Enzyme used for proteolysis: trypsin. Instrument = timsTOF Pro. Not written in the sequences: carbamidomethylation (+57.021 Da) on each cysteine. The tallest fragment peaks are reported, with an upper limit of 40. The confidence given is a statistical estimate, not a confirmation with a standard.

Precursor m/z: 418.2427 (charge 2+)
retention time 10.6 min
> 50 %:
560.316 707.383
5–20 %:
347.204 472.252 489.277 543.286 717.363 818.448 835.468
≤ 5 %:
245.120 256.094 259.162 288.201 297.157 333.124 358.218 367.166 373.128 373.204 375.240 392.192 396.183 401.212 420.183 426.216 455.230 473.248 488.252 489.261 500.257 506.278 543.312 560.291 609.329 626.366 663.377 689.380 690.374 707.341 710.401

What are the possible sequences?
KFANSLR
Chance of being right: 0.99

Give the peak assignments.
- 288.201: y2
- 347.204: b3
- 375.240: y3
- 472.252: y4-NH3
- 489.277: y4
- 543.286: y5-NH3
- 560.316: y5
- 689.380: y6-H2O
- 707.383: y6

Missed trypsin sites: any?
Missed after K1; count 1.